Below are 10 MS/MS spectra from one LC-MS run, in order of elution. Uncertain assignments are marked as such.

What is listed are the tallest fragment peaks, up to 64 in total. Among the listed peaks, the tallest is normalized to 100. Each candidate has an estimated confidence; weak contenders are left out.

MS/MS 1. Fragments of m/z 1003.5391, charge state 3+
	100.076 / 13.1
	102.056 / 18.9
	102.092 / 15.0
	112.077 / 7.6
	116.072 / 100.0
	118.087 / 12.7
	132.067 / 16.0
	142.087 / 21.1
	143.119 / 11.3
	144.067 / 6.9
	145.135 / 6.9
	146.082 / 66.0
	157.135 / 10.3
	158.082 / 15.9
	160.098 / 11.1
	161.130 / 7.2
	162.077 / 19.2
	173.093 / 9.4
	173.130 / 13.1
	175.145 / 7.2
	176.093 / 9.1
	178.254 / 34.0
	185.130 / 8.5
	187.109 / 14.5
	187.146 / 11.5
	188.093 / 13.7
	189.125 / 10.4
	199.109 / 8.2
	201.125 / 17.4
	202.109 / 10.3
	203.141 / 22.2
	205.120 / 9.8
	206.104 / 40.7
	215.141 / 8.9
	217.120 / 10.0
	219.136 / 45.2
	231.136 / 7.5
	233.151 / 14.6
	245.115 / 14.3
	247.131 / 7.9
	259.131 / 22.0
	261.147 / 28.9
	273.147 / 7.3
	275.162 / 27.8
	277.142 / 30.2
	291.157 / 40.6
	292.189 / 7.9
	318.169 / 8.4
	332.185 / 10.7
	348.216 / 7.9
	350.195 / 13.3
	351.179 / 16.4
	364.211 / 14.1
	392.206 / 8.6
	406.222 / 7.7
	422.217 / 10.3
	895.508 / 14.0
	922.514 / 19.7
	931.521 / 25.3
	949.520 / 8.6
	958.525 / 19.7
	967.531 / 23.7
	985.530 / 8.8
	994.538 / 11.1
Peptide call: no reliable match
Precursor neutral mass: 3007.595 Da

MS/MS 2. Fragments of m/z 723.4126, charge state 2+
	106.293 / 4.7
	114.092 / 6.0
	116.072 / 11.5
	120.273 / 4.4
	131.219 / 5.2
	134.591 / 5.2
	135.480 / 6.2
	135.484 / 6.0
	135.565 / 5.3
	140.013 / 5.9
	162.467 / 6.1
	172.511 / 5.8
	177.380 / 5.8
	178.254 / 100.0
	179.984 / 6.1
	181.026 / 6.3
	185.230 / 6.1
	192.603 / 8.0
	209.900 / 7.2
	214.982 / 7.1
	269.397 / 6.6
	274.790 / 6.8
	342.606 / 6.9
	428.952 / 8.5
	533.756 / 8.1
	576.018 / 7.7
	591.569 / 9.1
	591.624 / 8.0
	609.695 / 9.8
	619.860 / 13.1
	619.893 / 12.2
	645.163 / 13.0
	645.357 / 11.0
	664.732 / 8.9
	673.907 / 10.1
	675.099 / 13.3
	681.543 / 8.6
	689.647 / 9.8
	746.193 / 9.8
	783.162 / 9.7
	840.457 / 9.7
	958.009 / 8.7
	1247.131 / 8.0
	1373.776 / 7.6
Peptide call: unknown
Precursor neutral mass: 1444.811 Da

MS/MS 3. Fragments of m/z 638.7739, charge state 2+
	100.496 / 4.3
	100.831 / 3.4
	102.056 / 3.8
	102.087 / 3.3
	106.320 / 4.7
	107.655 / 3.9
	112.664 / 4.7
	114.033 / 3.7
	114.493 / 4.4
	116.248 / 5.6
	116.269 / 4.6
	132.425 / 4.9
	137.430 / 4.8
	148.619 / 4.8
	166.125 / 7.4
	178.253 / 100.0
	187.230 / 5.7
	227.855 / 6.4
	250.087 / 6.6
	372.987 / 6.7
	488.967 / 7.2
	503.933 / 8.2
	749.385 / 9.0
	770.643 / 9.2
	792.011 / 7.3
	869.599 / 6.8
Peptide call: not identified
Precursor neutral mass: 1275.533 Da

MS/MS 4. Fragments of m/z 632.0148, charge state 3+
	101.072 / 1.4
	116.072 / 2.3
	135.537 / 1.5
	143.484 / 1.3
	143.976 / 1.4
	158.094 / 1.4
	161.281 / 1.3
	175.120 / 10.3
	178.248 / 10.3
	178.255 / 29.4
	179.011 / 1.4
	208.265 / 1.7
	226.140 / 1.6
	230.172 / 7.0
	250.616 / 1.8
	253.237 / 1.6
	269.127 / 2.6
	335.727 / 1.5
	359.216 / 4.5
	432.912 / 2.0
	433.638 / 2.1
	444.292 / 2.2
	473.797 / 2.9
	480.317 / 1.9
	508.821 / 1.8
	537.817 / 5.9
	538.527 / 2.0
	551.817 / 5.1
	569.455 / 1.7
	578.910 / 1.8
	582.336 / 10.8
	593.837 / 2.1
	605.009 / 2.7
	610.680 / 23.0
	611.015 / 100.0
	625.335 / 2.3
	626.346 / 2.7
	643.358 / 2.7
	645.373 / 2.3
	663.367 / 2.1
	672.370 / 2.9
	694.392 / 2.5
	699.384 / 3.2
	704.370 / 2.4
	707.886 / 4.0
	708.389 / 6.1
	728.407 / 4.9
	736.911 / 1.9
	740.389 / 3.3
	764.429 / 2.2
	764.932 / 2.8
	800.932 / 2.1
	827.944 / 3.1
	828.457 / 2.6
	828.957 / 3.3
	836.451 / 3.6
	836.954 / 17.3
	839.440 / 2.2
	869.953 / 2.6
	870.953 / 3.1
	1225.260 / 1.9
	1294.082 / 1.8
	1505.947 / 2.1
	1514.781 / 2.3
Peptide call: [+229.1629]-EQK[+229.1629]EEM[+15.9949]ASAIQR
Conf.: medium
Precursor neutral mass: 1893.023 Da
What each peak is: 175.120 y1, 645.373 y6, 359.216 b1, 551.817 b5(2+), 625.335 b6(2+), 704.370 b8(2+), 158.094 y1-NH3, 728.407 y7-CH4SO, 610.680 p-CH4SO(3+), 101.072 imm Q, 230.172 tag ion

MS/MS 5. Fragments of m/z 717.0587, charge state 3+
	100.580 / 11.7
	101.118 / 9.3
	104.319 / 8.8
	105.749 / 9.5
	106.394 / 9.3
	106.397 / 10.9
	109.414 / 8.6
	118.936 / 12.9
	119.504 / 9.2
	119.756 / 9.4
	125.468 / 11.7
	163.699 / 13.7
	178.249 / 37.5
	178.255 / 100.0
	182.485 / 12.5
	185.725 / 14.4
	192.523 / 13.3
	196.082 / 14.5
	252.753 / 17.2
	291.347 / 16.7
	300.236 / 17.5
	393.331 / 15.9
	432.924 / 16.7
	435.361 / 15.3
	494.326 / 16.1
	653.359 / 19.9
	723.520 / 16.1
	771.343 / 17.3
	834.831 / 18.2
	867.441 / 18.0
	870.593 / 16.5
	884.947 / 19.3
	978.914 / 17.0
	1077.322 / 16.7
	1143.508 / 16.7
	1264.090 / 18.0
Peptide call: unassigned
Precursor neutral mass: 2148.154 Da

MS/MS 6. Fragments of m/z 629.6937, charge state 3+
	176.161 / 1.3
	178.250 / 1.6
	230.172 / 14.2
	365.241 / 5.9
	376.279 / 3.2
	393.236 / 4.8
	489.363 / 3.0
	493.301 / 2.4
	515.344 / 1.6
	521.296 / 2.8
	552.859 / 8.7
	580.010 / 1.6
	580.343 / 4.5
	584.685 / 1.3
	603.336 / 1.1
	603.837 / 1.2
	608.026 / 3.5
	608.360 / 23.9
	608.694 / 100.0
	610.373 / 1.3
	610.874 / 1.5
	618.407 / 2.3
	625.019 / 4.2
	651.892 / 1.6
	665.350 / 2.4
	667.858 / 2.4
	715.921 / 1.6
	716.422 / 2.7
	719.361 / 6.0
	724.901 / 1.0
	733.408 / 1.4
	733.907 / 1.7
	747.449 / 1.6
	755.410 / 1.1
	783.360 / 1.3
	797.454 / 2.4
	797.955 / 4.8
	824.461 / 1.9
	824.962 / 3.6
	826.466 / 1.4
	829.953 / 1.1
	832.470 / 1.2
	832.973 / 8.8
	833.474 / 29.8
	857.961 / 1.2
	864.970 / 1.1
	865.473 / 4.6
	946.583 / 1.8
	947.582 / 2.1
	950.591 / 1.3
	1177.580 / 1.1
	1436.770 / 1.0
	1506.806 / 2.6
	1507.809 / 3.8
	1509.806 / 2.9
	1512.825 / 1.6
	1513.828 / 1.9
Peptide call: [+229.1629]-YQM[+15.9949]DK[+229.1629]EELK[+229.1629]
Conf.: fairly high
Elemental formula: C75[13C]12H142N15[15N]3O25S; From protein: Selenocysteine-specific elongation factor (Dhaf_4266, B8FUK1); Precursor neutral mass: 1886.059 Da; Stretches of unproven order: none
What each peak is: 376.279 y1, 489.363 y2, 618.407 y3, 747.449 y4, 552.859 y5(2+), 610.373 y6(2+), 393.236 b1, 521.296 b2, 783.360 b4, 719.361 b4-CH4SO, 365.241 a1, 493.301 a2, 608.360 p-CH4SO(3+), 230.172 tag ion, 610.874 y6(2+) iso1

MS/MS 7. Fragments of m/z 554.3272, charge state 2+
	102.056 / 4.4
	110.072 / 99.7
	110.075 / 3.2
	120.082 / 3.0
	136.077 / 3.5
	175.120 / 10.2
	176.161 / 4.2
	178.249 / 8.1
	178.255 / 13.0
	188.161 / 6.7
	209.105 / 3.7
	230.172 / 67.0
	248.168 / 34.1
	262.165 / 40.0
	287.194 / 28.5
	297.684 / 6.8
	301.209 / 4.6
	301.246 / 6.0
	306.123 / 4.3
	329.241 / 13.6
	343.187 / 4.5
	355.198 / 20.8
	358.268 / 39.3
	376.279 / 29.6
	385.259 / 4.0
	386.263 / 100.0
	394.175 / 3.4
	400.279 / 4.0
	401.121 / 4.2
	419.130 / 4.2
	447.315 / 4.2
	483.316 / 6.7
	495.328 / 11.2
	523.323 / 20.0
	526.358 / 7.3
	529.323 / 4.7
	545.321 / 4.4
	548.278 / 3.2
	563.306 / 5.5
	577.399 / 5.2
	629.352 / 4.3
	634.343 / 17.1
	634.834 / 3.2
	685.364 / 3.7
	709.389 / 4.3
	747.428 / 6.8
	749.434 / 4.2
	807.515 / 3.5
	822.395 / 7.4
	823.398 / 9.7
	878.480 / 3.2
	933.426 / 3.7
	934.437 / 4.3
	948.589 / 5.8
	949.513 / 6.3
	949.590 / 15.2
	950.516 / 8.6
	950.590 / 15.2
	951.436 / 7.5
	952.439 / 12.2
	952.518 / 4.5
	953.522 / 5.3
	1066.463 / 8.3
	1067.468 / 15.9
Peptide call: [+229.1629]-EGFAIVSR
Conf.: medium
Precursor neutral mass: 1106.640 Da
What each peak is: 175.120 y1, 749.434 y7, 563.306 b3, 634.343 b4, 747.428 b5, 545.321 p-H2O(2+), 102.056 imm E, 120.082 imm F, 230.172 tag ion

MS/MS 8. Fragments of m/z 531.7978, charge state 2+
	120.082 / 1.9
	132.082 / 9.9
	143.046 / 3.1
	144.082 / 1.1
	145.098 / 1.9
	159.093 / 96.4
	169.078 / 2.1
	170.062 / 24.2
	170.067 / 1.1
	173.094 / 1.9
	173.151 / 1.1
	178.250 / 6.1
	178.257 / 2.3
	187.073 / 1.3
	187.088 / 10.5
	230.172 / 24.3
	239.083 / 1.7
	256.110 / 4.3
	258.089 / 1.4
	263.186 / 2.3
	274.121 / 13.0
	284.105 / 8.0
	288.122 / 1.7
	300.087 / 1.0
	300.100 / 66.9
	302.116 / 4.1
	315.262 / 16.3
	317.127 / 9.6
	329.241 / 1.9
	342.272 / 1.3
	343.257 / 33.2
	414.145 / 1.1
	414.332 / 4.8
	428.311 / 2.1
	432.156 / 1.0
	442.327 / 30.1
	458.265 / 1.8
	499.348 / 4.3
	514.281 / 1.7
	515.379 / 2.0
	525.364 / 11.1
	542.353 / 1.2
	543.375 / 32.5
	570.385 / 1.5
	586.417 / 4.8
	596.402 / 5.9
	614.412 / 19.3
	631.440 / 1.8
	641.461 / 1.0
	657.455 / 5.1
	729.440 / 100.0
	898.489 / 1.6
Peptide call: unidentified
Precursor neutral mass: 1061.581 Da

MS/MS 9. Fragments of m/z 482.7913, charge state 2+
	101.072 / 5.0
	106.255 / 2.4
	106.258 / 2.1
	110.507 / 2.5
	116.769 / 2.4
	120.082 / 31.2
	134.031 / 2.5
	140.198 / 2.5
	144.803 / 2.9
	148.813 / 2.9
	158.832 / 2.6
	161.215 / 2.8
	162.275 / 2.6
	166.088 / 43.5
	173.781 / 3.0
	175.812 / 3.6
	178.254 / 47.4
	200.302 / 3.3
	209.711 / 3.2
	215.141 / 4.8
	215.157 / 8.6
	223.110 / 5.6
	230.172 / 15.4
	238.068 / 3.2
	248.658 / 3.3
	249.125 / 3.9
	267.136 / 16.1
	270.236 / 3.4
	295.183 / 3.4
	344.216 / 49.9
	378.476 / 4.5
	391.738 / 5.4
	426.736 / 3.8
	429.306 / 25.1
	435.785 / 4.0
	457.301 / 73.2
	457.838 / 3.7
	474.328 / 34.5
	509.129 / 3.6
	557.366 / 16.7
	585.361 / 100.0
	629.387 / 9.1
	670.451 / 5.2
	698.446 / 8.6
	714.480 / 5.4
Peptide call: unknown
Precursor neutral mass: 963.568 Da

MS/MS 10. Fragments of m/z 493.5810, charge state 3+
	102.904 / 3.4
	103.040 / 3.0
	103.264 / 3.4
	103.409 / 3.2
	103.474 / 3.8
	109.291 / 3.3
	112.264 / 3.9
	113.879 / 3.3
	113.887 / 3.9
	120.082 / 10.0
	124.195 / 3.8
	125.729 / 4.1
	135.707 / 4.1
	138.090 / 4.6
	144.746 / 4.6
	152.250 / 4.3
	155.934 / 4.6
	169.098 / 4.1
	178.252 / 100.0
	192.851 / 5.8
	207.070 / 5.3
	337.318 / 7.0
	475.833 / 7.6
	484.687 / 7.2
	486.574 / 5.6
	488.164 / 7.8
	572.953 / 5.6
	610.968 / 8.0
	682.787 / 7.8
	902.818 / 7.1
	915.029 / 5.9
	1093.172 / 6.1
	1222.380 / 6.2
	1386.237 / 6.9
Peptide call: unassigned
Precursor neutral mass: 1477.721 Da

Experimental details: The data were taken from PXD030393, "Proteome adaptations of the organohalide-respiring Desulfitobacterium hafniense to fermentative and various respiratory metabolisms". Sample species: Desulfitobacterium hafniense DCB-2. Sample details: strain: DCB-2; material: cells; extract: OFF-Gel peptide fraction; fraction: 03. Proteolysis: trypsin. Acquired on Orbitrap Fusion Lumos with HCD.